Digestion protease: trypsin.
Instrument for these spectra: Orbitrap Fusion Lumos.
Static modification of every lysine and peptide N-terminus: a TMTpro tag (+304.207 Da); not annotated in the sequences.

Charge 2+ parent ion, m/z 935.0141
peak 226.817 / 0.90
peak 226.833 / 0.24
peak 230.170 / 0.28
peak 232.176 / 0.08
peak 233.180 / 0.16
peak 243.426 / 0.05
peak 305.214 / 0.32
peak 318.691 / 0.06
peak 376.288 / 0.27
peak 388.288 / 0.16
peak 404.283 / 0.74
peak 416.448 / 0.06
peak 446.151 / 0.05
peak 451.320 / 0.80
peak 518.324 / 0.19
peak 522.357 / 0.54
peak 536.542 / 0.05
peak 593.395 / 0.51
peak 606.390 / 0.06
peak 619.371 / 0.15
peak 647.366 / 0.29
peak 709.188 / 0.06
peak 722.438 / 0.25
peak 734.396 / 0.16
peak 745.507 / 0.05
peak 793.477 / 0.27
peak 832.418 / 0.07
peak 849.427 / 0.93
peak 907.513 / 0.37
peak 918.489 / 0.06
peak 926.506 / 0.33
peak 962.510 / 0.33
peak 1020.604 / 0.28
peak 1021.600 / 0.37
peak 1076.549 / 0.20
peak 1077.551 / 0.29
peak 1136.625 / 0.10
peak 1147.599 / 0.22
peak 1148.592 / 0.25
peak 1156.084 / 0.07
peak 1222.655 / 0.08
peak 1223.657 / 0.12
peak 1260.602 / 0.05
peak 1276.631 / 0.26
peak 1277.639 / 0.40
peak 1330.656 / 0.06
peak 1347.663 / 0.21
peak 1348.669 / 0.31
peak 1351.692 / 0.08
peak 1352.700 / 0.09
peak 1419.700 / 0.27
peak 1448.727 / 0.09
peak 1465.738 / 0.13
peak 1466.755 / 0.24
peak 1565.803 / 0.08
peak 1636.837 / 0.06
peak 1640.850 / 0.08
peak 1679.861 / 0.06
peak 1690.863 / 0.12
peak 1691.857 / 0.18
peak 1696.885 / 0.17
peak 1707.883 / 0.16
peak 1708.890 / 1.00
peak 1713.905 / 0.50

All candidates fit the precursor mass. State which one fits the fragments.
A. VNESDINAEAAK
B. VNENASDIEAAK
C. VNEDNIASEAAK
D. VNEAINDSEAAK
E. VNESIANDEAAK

Best fit: A

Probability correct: 99%
Assignments: 305.214 (cleaved tag), 376.288 (a1), 404.283 (b1), 446.151 (internal NESD), 451.320 (y1), 518.324 (b2), 522.357 (y2), 593.395 (y3), 619.371 (a3), 647.366 (b3), 722.438 (y4), 734.396 (b4), 793.477 (y5), 849.427 (b5), 907.513 (y6), 926.506 (prec-NH3²⁺), 962.510 (b6), 1020.604 (y7), 1076.549 (b7), 1147.599 (b8), 1148.592 (b8 13C), 1222.655 (y9), 1276.631 (b9), 1277.639 (b9 13C), 1330.656 (b10-NH3), 1347.663 (b10), 1348.669 (b10 13C), 1351.692 (y10), 1352.700 (y10 13C), 1448.727 (y11-NH3), 1465.738 (y11)